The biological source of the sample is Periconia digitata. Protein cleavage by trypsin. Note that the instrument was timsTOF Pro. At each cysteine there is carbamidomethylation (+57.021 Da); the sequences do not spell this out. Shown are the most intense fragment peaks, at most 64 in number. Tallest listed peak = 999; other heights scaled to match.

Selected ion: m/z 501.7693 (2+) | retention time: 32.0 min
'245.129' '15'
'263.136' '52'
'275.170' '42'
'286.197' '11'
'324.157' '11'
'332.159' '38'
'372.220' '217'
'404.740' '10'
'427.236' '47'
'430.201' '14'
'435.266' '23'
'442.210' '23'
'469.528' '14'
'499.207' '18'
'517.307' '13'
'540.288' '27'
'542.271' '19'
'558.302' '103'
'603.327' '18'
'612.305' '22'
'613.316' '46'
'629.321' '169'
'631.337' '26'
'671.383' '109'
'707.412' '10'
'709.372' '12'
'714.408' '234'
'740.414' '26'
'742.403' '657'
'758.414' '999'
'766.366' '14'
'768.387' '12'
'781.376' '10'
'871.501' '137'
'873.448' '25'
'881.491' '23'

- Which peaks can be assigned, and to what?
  {"b2": 245.129, "y3": 275.170, "b3": 332.159, "y4": 372.220, "b4-H2O": 427.236, "y5": 558.302, "a5": 603.327, "b5-H2O": 613.316, "b5": 631.337, "y6": 671.383, "y7-H2O": 740.414, "y7": 758.414, "y8": 871.501}

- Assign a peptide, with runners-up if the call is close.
  1. MISLWPAGK (99%)